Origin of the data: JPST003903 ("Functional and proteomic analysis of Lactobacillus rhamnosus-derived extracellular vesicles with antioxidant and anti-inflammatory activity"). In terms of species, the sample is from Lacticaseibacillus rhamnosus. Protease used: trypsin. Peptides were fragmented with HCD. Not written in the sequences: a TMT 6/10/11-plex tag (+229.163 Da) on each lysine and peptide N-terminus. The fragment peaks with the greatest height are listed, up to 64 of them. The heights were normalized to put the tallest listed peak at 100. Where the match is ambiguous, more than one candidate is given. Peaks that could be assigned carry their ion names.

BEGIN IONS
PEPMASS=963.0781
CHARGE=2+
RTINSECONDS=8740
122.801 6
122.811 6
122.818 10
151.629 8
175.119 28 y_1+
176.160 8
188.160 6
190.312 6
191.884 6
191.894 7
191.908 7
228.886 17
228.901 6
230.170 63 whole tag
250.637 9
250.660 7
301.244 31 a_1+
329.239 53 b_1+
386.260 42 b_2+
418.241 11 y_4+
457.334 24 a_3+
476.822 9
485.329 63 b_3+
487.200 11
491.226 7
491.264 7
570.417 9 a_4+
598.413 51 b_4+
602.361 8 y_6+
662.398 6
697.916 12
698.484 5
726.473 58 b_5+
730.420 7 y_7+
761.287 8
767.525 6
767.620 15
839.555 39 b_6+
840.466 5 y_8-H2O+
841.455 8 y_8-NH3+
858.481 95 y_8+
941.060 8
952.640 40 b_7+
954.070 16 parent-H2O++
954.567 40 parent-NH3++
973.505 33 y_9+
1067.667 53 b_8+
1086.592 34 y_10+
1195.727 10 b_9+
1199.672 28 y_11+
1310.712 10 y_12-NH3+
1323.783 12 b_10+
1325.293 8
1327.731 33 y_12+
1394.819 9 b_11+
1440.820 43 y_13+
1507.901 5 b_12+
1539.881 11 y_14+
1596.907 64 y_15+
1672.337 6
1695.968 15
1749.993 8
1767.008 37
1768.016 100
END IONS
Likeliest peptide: VGVLQLIDQQALTAAR
Estimated confidence: almost certain, 99%
Formula: C82[13C]4H150N23[15N]O25 | Explained intensity: 73% | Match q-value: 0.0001 | Observed mass: 1924.142 Da | Order not shown by the fragments: T13-A15